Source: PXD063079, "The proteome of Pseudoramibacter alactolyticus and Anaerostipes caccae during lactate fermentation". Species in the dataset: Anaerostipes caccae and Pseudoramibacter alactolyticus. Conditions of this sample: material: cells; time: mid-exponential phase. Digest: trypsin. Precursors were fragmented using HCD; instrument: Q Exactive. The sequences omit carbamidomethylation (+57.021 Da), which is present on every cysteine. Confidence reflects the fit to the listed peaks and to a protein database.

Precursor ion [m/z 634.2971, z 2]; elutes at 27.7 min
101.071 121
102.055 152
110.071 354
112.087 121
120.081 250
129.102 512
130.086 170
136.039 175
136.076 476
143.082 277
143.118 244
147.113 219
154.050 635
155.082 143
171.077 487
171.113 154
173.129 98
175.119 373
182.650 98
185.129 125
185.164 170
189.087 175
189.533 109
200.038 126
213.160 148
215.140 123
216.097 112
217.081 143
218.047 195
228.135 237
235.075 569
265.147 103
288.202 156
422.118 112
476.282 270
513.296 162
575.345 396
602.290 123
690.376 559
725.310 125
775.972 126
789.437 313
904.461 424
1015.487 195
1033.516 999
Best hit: SM(ox)EDVDVSTLR
Confidence: 99%
Next best: none in contention
Modifications: oxidation on M2; Formula: C50H86N14O22S; Precursor error: +2.7 ppm; Backbone bonds with an ion: 8 of 10; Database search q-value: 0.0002; Source protein: HAD hydrolase, family IA, variant 3 (ANACAC_00560, B0MAI5); Residues: 204-214; Observed mass: 1266.580 Da; Order not fixed by the main ion series: S1-M2, S8-T9
Matched peaks: {"immonium E": 102.055, "immonium R-NH3": 112.087, "b2-CH4SO": 171.077, "y1": 175.119, "b2": 235.075, "y2": 288.202, "y4": 476.282, "y5": 575.345, "y6": 690.376, "y7": 789.437, "y8": 904.461, "y9": 1033.516}